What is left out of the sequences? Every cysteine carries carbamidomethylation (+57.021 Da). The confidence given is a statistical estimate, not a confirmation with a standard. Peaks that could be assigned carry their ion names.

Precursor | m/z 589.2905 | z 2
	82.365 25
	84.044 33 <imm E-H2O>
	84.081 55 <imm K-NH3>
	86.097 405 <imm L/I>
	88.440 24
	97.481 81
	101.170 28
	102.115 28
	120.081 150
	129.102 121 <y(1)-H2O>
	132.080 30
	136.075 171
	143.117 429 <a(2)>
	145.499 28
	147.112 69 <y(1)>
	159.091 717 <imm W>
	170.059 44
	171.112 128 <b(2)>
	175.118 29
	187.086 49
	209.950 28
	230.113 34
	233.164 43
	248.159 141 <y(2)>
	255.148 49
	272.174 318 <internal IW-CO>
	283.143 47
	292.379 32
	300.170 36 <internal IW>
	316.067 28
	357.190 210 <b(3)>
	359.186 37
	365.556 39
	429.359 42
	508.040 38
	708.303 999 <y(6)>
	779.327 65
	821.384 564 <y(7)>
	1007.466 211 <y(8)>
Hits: {"GIWISEDETK": "very strong, 99%"}
PTMs: none | Chemical formula: C52H80N12O19 | Calculated mass: 1176.5663 Da | Matched intensity: 79% | Neutral mass: 1176.566 Da

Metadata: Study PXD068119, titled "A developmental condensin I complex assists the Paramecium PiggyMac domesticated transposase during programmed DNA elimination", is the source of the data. Sample from Paramecium tetraurelia. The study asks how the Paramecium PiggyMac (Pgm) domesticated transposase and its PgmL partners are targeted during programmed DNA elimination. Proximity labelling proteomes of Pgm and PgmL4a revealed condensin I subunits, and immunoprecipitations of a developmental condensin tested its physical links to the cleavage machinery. For digestion, trypsin was used. Data were collected on timsTOF Pro 2.